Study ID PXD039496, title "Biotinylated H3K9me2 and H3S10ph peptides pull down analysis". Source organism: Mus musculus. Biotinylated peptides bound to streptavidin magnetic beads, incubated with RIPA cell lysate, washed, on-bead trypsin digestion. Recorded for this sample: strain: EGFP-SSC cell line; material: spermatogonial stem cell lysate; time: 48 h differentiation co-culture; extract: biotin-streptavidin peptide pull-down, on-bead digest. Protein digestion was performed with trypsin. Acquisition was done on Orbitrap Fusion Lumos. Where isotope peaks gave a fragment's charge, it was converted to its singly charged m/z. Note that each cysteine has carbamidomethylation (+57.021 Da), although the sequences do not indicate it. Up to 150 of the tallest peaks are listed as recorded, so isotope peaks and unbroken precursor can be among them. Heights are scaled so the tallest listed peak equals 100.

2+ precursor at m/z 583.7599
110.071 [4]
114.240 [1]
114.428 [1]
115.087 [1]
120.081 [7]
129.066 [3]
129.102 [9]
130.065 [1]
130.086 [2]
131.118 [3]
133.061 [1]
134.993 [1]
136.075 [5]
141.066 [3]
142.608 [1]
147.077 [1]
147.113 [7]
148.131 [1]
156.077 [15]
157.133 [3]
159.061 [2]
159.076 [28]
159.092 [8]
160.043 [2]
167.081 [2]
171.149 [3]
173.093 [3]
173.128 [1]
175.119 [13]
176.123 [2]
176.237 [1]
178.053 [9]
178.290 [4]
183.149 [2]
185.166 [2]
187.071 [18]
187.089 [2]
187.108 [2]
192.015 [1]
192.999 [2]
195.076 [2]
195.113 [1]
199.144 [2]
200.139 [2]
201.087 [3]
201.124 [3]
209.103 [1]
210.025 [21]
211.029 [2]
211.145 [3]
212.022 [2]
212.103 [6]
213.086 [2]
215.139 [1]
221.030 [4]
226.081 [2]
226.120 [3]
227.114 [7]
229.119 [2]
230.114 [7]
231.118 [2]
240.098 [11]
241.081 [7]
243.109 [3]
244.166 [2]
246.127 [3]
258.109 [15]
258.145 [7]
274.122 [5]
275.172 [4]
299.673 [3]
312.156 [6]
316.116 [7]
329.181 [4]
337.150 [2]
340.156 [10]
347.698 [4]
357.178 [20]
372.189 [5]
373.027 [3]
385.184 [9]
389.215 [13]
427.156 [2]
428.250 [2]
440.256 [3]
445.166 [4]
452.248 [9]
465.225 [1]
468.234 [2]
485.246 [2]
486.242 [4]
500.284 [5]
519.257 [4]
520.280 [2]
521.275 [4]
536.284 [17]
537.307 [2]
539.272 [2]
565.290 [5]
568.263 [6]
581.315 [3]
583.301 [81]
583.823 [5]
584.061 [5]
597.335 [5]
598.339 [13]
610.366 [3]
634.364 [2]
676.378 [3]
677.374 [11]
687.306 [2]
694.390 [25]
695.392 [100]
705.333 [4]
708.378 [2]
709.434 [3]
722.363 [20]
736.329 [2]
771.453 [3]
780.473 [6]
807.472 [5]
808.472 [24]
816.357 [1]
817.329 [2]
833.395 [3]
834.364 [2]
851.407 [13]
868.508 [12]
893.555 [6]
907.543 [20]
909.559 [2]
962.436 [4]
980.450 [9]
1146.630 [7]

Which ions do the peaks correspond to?
147.113  y1 +K
275.172  y2 +Q
389.215  y3 +N
536.284  y4 +F
722.363  y5 +W
851.407  y6 +E
980.450  y7 +E
187.071  b2 +DA
316.116  b3 +E
129.102  y1-H2O
130.086  y1-NH3
258.145  y2-NH3
372.189  y3-NH3
519.257  y4-NH3
705.333  y5-NH3
833.395  y6-H2O
962.436  y7-H2O
159.076  a2
120.081  imm F
159.092  imm W

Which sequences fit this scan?
DAEEWFNQK
Probability correct: 99%